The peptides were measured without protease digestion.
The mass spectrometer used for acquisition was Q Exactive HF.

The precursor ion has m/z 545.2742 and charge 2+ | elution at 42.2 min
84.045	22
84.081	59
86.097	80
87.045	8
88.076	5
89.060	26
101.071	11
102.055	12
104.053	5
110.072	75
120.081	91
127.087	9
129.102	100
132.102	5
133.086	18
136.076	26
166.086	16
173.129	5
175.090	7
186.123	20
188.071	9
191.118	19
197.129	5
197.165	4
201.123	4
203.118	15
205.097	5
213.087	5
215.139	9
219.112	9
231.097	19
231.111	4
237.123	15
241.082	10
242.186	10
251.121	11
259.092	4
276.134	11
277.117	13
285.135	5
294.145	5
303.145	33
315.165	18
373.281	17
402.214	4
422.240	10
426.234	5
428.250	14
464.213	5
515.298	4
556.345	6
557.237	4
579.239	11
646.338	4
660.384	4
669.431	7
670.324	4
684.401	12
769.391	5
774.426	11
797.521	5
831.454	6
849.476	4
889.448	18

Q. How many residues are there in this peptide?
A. Length: 9 residues.

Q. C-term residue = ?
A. It is phenylalanine (F).

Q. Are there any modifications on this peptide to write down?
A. None to report.

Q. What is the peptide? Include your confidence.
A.
  EEGKMLVHF: 0.99

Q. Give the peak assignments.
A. {"y1": 166.086, "y2": 303.145, "y3": 402.214, "y4": 515.298, "y5": 646.338, "y6": 774.426, "y7": 831.454, "b2": 259.092, "y2-18": 285.135, "b2-18": 241.082, "b5-18": 557.237, "b6-18": 670.324, "b7-18": 769.391, "a1": 102.055, "a2": 231.097, "internal-EGK": 315.165, "E-18 immonium": 84.045, "K-17 immonium": 84.081, "L/I immonium": 86.097, "M immonium": 104.053, "H immonium": 110.072, "F immonium": 120.081}

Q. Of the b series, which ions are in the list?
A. b2.

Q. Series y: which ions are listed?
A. y1, y2, y3, y4, y5, y6 and y7.

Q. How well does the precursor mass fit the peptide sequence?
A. Expected m/z 545.2735; deviation +1.3 ppm.

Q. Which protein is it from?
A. PHD finger protein 20-like protein 1 (PHF20L1, A8MW92), residues 39 to 47.